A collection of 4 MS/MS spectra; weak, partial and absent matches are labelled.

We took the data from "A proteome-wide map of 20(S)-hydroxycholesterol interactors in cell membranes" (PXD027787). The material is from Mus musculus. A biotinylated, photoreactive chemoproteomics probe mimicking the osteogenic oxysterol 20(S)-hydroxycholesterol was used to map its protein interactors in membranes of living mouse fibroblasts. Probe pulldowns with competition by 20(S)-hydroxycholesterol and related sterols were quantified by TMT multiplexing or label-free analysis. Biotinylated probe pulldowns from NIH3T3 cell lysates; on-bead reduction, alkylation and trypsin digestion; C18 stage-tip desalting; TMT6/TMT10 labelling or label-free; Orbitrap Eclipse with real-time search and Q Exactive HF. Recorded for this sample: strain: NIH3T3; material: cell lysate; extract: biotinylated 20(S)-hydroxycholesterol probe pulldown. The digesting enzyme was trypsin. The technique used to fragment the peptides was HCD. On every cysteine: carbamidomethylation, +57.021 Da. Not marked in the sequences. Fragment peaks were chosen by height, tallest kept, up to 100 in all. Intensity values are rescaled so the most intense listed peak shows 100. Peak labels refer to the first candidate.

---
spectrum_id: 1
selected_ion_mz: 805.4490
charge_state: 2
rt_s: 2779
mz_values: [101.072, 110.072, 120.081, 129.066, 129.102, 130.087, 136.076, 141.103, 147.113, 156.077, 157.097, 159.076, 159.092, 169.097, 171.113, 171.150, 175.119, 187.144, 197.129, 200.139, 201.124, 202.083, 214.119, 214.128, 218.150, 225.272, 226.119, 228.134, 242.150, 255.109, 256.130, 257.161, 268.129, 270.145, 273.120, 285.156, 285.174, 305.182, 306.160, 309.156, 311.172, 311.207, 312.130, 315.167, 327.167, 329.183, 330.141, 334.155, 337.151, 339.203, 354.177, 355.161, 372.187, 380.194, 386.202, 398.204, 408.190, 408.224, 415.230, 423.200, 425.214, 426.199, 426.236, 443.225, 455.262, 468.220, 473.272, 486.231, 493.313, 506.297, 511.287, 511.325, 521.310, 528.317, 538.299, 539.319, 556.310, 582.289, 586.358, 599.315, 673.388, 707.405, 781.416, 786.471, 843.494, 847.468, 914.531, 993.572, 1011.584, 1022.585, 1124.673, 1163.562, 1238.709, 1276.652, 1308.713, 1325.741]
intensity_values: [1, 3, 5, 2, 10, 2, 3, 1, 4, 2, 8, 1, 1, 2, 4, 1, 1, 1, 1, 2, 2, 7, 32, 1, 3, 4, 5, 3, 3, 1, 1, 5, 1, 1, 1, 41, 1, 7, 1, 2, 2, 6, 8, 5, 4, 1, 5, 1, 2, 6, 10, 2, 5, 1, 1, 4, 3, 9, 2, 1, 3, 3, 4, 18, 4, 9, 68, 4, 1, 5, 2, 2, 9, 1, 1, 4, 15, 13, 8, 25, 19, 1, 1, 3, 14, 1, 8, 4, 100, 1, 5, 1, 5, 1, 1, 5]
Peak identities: {"147.113": "y1 +K", "218.150": "y2 +A", "305.182": "y3 +S", "473.272": "y5 +PA", "586.358": "y6 +L", "673.388": "y7 +S", "786.471": "y8 +I", "843.494": "y9 +G", "914.531": "y10 +A", "1011.584": "y11 +P", "506.297": "y11++", "1124.673": "y12 +L", "1238.709": "y13 +N", "1325.741": "y14 +S", "157.097": "b1 +[Carbamyl]-L", "214.119": "b2 +G", "285.156": "b3 +A", "372.187": "b4 +S", "486.231": "b5 +N", "599.315": "b6 +L", "130.087": "y1-NH3", "200.139": "y2-H2O", "201.124": "y2-NH3", "455.262": "y5-H2O", "993.572": "y11-H2O", "1308.713": "y14-NH3", "354.177": "b4-H2O", "468.220": "b5-H2O", "582.289": "b6-NH3", "129.102": "a1", "257.161": "a3", "101.072": "int GA-CO", "129.066": "int GA", "141.103": "int PA-CO", "159.076": "int AS", "169.097": "int PA", "171.113": "int GI", "202.083": "int SN", "226.119": "int PAG", "228.134": "int NL", "242.150": "int AGI", "255.109": "int ASN-H2O", "256.130": "int PAS", "273.120": "int ASN", "315.167": "int SNL", "327.167": "int PASA", "329.183": "int AGIS", "330.141": "int GASN", "339.203": "int LPAG", "386.202": "int ASNL", "426.236": "int PAGIS", "539.319": "int PAGISL"}
Ranked matches: {"[Carbamyl]-LGASNLPAGISLPASAK": "probable"}
Calculated monoisotopic mass: 1608.8835 Da; Error: -0.0 ppm; Matched intensity: 79%; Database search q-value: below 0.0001; Taxon: Mus musculus

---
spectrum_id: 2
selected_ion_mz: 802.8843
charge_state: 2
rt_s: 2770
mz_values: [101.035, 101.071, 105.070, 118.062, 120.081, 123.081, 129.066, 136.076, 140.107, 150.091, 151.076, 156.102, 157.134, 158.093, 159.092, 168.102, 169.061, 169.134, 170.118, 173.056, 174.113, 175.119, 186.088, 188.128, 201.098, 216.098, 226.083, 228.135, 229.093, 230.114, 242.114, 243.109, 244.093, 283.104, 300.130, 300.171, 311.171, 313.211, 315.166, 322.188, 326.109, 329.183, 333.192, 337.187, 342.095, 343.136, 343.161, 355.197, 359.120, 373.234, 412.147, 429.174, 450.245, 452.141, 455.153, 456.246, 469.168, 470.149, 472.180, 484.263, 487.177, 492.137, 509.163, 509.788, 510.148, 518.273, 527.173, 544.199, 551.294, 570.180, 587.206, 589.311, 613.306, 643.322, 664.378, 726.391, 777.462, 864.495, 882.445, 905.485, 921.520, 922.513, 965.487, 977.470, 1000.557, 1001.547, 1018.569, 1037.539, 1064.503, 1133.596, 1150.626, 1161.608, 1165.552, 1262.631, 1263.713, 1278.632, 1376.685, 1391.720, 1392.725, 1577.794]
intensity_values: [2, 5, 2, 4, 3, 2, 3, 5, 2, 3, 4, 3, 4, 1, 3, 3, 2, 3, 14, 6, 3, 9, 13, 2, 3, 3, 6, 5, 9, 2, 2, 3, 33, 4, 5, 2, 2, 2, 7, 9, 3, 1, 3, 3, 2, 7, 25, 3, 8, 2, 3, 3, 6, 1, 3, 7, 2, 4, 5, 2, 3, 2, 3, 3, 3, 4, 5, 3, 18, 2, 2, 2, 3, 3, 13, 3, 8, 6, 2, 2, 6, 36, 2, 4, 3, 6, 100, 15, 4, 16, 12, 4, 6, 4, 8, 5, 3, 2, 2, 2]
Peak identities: {"175.119": "y1 +R", "322.188": "y2 +F", "450.245": "y3 +Q", "551.294": "y4 +T", "664.378": "y5 +L", "777.462": "y6 +L", "864.495": "y7 +S", "921.520": "y8 +G", "1018.569": "y9 +P", "509.788": "y9++", "1133.596": "y10 +D", "1262.631": "y11 +E", "1376.685": "y12 +N", "101.035": "b1 +[Carbamyl]-G", "229.093": "b2 +Q", "343.136": "b3 +N", "472.180": "b4 +E", "587.206": "b5 +D", "158.093": "y1-NH3", "1000.557": "y9-H2O", "1001.547": "y9-NH3", "326.109": "b3-NH3", "455.153": "b4-NH3", "570.180": "b5-NH3", "201.098": "a2", "216.098": "int NE-CO", "226.083": "int NE-H2O", "230.114": "int TQ", "242.114": "int PGS", "243.109": "int QN", "244.093": "int NE", "355.197": "int PGSL", "359.120": "int NED", "487.177": "int QNED", "101.071": "immonium Q", "120.081": "immonium F"}
Ranked matches: {"[Carbamyl]-GQNEDPGSLLTQFR": "likely"}

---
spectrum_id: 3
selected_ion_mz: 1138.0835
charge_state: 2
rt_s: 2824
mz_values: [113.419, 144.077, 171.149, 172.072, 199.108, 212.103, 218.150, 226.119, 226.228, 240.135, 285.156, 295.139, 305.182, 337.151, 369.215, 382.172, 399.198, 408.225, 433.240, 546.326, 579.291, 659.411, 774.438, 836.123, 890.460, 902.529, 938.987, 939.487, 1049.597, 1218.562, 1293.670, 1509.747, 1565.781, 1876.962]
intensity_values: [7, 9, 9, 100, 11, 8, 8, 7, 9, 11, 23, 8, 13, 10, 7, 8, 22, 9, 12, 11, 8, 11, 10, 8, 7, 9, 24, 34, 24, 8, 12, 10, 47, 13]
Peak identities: {"218.150": "y2 +AK", "305.182": "y3 +S", "433.240": "y4 +Q", "546.326": "y5 +L", "659.411": "y6 +L", "774.438": "y7 +D", "902.529": "y8 +K", "1049.597": "y9 +F", "1293.670": "y11 +ED", "1565.781": "y14 +GSQ", "890.460": "y16++ +TL", "1876.962": "y17 +P", "938.987": "y17++", "172.072": "b1 +[Carbamyl]-Q", "285.156": "b2 +I", "399.198": "b3 +N", "382.172": "b3-NH3", "579.291": "b5-H2O", "144.077": "a1", "199.108": "int PT", "212.103": "int NP", "369.215": "int PTLG", "939.487": "y17++ isotope"}
Ranked matches: {"[Carbamyl]-QINPTLGSQEDFKDLLQSAK": "probable"}
Calculated monoisotopic mass: 2274.1492 Da; Error: +1.4 ppm; Matched intensity: 82%; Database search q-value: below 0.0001; Taxon: Mus musculus

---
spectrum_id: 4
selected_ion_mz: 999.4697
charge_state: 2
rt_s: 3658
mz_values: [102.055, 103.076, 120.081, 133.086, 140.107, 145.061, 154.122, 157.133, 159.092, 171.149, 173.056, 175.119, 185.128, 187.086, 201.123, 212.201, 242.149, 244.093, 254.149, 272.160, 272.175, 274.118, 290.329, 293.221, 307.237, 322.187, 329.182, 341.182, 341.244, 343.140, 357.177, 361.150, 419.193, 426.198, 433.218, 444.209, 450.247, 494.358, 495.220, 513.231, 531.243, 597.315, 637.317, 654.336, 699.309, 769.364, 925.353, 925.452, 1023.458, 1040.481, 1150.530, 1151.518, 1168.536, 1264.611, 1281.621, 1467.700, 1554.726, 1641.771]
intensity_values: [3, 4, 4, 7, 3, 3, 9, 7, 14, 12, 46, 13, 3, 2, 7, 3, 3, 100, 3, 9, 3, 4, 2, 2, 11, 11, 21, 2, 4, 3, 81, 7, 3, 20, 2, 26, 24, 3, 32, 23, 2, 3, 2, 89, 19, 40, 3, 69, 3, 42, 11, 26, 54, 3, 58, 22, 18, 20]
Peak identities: {"175.119": "y1 +R", "322.187": "y2 +F", "450.247": "y3 +Q", "597.315": "y4 +F", "654.336": "y5 +G", "769.364": "y6 +D", "925.452": "y8 +GV", "1040.481": "y9 +D", "1168.536": "y10 +Q", "1281.621": "y11 +L", "1467.700": "y12 +W", "1554.726": "y13 +S", "1641.771": "y14 +S", "173.056": "b1 +[Carbamyl]-E", "244.093": "b2 +A", "357.177": "b3 +L", "444.209": "b4 +S", "531.243": "b5 +S", "433.218": "y3-NH3", "1023.458": "y9-NH3", "1150.530": "y10-H2O", "1151.518": "y10-NH3", "426.198": "b4-H2O", "513.231": "b5-H2O", "699.309": "b6-H2O", "145.061": "a1", "329.182": "a3", "157.133": "int AL-CO", "185.128": "int AL", "201.123": "int LS", "242.149": "int LQ", "254.149": "int ALS-H2O", "272.160": "int ALS", "274.118": "int SW", "343.140": "int SSW-H2O", "361.150": "int SSW", "419.193": "int VDGF", "102.055": "immonium E", "120.081": "immonium F", "159.092": "immonium W"}
Ranked matches: {"[Carbamyl]-EALSSWLQDGVDGFQFR": "probable"}
Calculated monoisotopic mass: 1996.9279 Da; Error: -1.5 ppm; Matched intensity: 89%; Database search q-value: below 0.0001; Taxon: Mus musculus